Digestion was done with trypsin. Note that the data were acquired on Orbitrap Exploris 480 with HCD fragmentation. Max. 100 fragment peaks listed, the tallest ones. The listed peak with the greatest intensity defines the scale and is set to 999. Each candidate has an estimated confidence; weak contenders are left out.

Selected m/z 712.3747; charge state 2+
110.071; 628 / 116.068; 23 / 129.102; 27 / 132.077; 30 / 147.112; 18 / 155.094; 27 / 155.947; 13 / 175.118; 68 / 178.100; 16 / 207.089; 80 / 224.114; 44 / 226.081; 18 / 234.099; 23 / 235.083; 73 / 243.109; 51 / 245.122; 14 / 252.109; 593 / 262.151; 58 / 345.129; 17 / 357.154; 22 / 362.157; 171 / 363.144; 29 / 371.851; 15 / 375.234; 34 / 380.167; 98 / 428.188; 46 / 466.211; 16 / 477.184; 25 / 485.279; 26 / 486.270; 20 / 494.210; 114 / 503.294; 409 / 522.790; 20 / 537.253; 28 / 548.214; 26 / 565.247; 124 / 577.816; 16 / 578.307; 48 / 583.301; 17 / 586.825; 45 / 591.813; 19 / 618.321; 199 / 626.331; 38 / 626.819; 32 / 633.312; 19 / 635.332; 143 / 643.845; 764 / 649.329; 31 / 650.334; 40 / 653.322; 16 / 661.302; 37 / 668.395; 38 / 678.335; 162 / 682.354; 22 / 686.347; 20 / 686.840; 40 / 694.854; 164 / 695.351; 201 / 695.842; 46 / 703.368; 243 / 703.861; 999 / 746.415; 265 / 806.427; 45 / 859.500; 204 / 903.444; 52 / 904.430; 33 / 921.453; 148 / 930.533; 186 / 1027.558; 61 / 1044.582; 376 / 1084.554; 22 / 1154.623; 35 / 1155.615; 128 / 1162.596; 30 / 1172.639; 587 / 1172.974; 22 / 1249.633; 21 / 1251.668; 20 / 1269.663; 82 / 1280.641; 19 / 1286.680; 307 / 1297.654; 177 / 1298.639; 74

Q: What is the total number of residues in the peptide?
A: 12 residues.

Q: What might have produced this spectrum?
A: {"HNQNAIKDQLSR": "firm"}

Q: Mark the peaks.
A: immonium H at 110.071, y1 at 175.118, a2 at 224.114, b2-H2O at 234.099, b2-NH3 at 235.083, NQ internal at 243.109, y2-NH3 at 245.122, b2 at 252.109, y2 at 262.151, NQN internal at 357.154, b3-H2O at 362.157, b3-NH3 at 363.144, y3 at 375.234, b3 at 380.167, NQNA internal at 428.188, b4-NH3 at 477.184, y4-H2O at 485.279, y4-NH3 at 486.270, b4 at 494.210, y4 at 503.294, y9^2 at 522.790, a5 at 537.253, b5 at 565.247, y10-H2O^2 at 577.816, y10-NH3^2 at 578.307, y10^2 at 586.825, y5 at 618.321, y11-NH3^2 at 635.332, y11^2 at 643.845, a6 at 650.334, b6-NH3 at 661.302, b6 at 678.335, p-H2O^2 at 703.368, p-NH3^2 at 703.861, y6 at 746.415, b7 at 806.427, y7 at 859.500, b8-H2O at 903.444, b8-NH3 at 904.430, b8 at 921.453, y8 at 930.533, y9-NH3 at 1027.558, y9 at 1044.582, y10-H2O at 1154.623, y10-NH3 at 1155.615, b10 at 1162.596, y10 at 1172.639, b11 at 1249.633, y11-NH3 at 1269.663, y11 at 1286.680

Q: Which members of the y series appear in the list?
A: y1, y2, y3, y4, y5, y6, y7, y8, y9, y10 and y11.

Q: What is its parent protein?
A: Tyrosine--tRNA ligase (tyrS, F0RE61, Cellulophaga lytica), residues 96 to 107.